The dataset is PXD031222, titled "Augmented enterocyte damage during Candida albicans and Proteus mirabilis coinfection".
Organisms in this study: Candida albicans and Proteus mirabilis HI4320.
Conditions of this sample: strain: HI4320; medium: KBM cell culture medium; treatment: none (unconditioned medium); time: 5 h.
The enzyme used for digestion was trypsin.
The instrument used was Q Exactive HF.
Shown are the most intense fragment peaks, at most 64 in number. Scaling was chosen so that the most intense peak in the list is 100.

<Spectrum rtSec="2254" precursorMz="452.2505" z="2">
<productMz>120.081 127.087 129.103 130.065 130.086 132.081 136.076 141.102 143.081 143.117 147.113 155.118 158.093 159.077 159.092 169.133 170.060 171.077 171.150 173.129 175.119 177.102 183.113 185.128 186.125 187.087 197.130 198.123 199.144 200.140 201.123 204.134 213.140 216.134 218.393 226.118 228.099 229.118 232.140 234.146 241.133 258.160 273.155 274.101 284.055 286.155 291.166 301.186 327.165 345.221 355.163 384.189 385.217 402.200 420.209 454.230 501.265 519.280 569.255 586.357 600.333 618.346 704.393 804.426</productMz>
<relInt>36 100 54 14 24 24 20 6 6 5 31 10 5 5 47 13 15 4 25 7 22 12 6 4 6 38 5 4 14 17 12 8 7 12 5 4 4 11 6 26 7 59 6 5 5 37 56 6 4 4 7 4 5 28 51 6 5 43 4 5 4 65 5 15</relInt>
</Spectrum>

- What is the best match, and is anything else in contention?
  VWVVEGSK, probability 0.99

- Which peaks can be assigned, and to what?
  129.103 is y1-H2O; 130.086 is y1-NH3; 147.113 is y1; 159.092 is imm(W); 171.150 is int VV-CO; 199.144 is int VV; 201.123 is int VE-CO; 216.134 is y2-H2O; 229.118 is int VE; 234.146 is y2; 258.160 is a2; 273.155 is y3-H2O; 274.101 is int EGS; 286.155 is b2; 291.166 is y3; 402.200 is y4-H2O; 420.209 is y4; 501.265 is y5-H2O; 519.280 is y5; 600.333 is y6-H2O; 618.346 is y6; 804.426 is y7

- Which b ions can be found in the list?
  b2.

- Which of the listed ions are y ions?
  y1, y2, y3, y4, y5, y6 and y7.

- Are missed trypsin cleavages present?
  It has none.

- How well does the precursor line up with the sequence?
  theoretical_mz=452.2504; error=+0.3 ppm.